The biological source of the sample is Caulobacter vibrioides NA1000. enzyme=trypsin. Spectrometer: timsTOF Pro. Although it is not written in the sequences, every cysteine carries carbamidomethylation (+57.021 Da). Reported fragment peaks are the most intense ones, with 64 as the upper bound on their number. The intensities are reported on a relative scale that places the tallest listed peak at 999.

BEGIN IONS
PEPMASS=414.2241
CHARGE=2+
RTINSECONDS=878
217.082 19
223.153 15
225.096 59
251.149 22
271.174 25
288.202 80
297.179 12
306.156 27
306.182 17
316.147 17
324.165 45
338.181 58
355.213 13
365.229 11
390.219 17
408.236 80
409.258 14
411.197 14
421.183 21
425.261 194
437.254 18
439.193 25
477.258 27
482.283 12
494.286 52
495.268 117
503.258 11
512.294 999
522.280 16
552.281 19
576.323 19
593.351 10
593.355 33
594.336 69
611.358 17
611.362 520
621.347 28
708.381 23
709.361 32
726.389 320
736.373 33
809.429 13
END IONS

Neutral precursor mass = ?
It comes to 826.434 Da, via (m/z − 1.00728) × 2.

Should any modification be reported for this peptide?
None to report.

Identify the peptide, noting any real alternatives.
  TDVSHLR (0.99)

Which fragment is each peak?
y_2 288.20; y_3 425.26; y_4 512.29; y_5 611.36; y_5++ 306.18; y_6 726.39; b_2 217.08; b_3 316.15; y_2-NH3 271.17; y_3-NH3 408.24; y_4-H2O 494.29; y_4-NH3 495.27; y_5-H2O 593.35; y_5-NH3 594.34; y_5-H2O++ 297.18; y_6-H2O 708.38; y_6-NH3 709.36; HL-CO internal 223.15; SH internal 225.10; HL internal 251.15; VSH-H2O internal 306.16; VSH internal 324.17; SHL internal 338.18; DVSH internal 439.19

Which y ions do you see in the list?
y2, y3, y4, y5 and y6.

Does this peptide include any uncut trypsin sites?
None.

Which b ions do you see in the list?
b2 and b3.